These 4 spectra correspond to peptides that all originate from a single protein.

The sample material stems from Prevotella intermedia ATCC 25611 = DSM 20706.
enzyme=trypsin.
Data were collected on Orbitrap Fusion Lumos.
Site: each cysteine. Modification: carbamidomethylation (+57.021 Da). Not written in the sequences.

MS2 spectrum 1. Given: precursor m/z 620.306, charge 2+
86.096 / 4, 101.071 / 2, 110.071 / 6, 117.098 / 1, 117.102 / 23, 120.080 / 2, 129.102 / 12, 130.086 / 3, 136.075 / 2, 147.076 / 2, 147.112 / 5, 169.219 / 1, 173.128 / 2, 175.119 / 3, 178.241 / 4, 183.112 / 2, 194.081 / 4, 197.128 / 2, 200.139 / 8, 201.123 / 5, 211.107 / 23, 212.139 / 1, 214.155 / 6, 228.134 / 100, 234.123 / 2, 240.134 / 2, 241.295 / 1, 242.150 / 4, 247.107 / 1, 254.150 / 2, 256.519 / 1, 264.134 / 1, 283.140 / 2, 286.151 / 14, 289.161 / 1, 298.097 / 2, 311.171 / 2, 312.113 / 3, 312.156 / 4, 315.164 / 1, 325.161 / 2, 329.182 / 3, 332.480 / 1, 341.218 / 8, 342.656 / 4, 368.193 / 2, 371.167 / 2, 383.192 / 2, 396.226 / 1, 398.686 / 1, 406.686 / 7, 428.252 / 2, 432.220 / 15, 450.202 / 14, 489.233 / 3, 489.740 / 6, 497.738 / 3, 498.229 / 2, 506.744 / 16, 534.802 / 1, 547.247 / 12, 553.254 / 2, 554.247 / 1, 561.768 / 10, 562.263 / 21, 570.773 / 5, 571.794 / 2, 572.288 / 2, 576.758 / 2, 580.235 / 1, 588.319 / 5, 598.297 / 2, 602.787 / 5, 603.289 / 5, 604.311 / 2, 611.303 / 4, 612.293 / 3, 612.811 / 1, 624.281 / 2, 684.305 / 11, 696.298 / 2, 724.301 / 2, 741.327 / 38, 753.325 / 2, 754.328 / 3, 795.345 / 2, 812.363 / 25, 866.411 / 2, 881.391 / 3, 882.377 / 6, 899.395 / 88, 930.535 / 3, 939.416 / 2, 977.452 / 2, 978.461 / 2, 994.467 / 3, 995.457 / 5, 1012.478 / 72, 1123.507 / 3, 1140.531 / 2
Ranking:
- VQISAGHDREQ (99%)
Peak labels:
* 86.096 = imm(L/I)
* 101.071 = imm(Q)
* 110.071 = imm(H)
* 147.076 = y1
* 173.128 = int(IS-CO)
* 183.112 = int(IS-H2O)
* 200.139 = a2
* 201.123 = int(IS)
* 211.107 = b2-NH3
* 214.155 = int(QI-CO)
* 228.134 = b2
* 242.150 = int(QI)
* 286.151 = int(RE)
* 311.171 = int(QIS-H2O)
* 329.182 = int(QIS)
* 341.218 = b3
* 342.656 = y5 2+
* 371.167 = y6 2+
* 406.686 = y7 2+
* 428.252 = b4
* 432.220 = y3
* 450.202 = y8 2+
* 497.738 = y9-H2O 2+
* 498.229 = y9-NH3 2+
* 506.744 = y9 2+
* 547.247 = y4
* 561.768 = y10-H2O 2+
* 562.263 = y10-NH3 2+
* 570.773 = y10 2+
* 611.303 = p-H2O 2+
* 684.305 = y5
* 724.301 = y6-NH3
* 741.327 = y6
* 795.345 = y7-NH3
* 812.363 = y7
* 881.391 = y8-H2O
* 882.377 = y8-NH3
* 899.395 = y8
* 994.467 = y9-H2O
* 995.457 = y9-NH3
* 1012.478 = y9
* 1123.507 = y10-NH3
* 1140.531 = y10

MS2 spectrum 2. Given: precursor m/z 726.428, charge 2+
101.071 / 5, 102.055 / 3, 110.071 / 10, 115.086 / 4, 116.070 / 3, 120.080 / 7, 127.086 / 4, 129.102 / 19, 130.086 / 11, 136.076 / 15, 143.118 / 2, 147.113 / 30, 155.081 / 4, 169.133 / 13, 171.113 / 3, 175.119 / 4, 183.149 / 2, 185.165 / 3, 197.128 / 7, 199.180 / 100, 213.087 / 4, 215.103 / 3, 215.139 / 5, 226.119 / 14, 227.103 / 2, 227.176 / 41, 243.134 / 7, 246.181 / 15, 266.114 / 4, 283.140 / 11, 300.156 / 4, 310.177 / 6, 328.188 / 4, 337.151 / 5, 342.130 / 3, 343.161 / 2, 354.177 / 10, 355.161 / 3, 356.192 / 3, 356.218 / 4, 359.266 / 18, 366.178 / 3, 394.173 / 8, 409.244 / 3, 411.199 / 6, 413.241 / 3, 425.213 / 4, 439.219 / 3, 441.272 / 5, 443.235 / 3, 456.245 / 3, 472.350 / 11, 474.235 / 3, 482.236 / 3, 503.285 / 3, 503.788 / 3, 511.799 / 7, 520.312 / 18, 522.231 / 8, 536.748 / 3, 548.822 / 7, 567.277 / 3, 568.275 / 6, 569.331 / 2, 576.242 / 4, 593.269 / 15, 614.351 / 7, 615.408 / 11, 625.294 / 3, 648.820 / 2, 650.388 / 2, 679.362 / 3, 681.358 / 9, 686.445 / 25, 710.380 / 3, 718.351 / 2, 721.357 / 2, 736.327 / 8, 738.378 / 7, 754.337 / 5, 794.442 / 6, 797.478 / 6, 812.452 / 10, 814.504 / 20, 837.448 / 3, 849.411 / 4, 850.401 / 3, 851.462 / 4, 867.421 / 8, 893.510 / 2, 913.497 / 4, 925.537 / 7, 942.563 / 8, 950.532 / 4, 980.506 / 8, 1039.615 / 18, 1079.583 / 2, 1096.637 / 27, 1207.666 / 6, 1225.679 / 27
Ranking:
- IIEGPQQAE(+14.02)ILVK (90%)
Peak labels:
* 101.071 = imm(Q)
* 102.055 = imm(E)
* 127.086 = int(GP-CO)
* 129.102 = y1-H2O
* 130.086 = y1-NH3
* 147.113 = y1
* 155.081 = int(GP)
* 199.180 = a2
* 215.103 = int(AE(+14.02))
* 215.139 = int(IE-CO)
* 226.119 = int(PQ)
* 227.176 = b2
* 243.134 = int(IE)
* 246.181 = y2
* 283.140 = int(GPQ)
* 300.156 = int(IEG)
* 310.177 = int(AE(+14.02)I-H2O)
* 328.188 = int(AE(+14.02)I)
* 343.161 = int(QAE(+14.02))
* 354.177 = int(PQQ)
* 356.218 = b3
* 359.266 = y3
* 411.199 = int(GPQQ)
* 413.241 = b4
* 425.213 = int(PQQA)
* 441.272 = int(AE(+14.02)IL)
* 456.245 = int(QAE(+14.02)I)
* 472.350 = y4
* 511.799 = y9-NH3 2+
* 520.312 = y9 2+
* 548.822 = y10 2+
* 568.275 = int(PQQAE(+14.02))
* 615.408 = y5
* 681.358 = int(PQQAE(+14.02)I)
* 686.445 = y6
* 797.478 = y7-NH3
* 814.504 = y7
* 837.448 = b8
* 925.537 = y8-NH3
* 942.563 = y8
* 980.506 = b9
* 1039.615 = y9
* 1096.637 = y10
* 1207.666 = y11-H2O
* 1225.679 = y11

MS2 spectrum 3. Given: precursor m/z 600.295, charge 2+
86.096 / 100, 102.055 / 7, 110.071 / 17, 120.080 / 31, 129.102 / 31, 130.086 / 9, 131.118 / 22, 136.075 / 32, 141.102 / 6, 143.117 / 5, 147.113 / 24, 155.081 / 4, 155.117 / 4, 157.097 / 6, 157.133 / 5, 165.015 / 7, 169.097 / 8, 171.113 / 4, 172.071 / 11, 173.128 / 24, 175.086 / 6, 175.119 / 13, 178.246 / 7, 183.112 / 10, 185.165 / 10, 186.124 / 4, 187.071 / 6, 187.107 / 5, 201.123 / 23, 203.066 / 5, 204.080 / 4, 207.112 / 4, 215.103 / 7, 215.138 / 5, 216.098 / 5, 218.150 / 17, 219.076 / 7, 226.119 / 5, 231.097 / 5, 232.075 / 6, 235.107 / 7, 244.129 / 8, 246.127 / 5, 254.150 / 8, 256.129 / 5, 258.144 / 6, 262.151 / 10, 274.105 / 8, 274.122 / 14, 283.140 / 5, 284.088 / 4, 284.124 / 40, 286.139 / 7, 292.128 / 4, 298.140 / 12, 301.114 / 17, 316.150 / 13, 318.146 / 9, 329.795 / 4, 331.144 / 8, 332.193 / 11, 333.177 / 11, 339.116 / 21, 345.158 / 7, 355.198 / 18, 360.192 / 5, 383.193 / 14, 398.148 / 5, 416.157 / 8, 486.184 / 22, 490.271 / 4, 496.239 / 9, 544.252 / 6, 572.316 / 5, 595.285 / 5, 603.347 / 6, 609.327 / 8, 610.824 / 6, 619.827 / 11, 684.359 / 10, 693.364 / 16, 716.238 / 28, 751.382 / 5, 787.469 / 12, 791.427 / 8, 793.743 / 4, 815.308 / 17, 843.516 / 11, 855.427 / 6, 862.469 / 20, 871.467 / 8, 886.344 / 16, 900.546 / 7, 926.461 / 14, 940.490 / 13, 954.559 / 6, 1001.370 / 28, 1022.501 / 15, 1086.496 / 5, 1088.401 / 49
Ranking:
- ICAVM(+15.99)LYDAK (99%)
Peak labels:
* 86.096 = imm(L/I)
* 129.102 = y1-H2O
* 130.086 = y1-NH3
* 136.075 = imm(Y)
* 147.113 = y1
* 201.123 = y2-NH3
* 218.150 = y2
* 246.127 = a2
* 274.122 = b2
* 316.150 = y3-NH3
* 318.146 = int(AVM(+15.99))
* 331.144 = int(CAV)
* 333.177 = y3
* 345.158 = b3
* 360.192 = int(VM(+15.99)L)
* 496.239 = y4
* 609.327 = y5
* 791.427 = y7-CH4SO
* 855.427 = y7
* 862.469 = y8-CH4SO
* 926.461 = y8
* 1022.501 = y9-CH4SO
* 1086.496 = y9

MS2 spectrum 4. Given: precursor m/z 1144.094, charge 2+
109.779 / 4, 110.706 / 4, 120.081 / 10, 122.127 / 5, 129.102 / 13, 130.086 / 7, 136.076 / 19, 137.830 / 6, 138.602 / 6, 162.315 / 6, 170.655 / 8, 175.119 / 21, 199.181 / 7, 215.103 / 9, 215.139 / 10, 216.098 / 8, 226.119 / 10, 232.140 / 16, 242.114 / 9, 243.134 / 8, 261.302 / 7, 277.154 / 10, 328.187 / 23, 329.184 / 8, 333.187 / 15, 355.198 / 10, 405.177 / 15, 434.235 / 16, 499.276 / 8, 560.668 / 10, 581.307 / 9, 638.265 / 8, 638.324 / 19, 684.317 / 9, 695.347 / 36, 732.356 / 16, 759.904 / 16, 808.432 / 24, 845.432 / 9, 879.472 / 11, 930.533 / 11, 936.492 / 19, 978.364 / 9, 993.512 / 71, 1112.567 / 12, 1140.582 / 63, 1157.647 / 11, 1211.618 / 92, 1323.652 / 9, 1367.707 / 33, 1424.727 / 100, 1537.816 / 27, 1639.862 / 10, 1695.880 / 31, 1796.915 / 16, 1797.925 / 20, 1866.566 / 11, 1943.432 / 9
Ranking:
- VDIYTGTLGK(+27.99)AFGGALGGFTTGR (90%)
Peak labels:
* 120.081 = imm(F)
* 136.076 = imm(Y)
* 175.119 = y1
* 215.103 = b2
* 215.139 = int(TL)
* 232.140 = y2
* 277.154 = int(IY)
* 328.187 = b3
* 329.184 = int(GTLG)
* 333.187 = y3
* 434.235 = y4
* 581.307 = y5
* 638.324 = y6
* 695.347 = y7
* 732.356 = b7-H2O
* 808.432 = y8
* 845.432 = b8-H2O
* 879.472 = y9
* 936.492 = y10
* 993.512 = y11
* 1140.582 = y12
* 1211.618 = y13
* 1367.707 = y14
* 1424.727 = y15
* 1537.816 = y16
* 1695.880 = y18
* 1796.915 = y19
* 1797.925 = y19 13C

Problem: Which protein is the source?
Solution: 2-amino-3-ketobutyrate coenzyme A ligase (kbl, A0A2G9II59).

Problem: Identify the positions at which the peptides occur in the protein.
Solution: IIEGPQQAEILVK (27-39), VDIYTGTLGKAFGGALGGFTTGR (232-254), ICAVMLYDAK (324-333), VQISAGHDREQ (366-376).

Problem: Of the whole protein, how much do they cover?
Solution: The protein has 395 residues and they cover 57 of them (14%).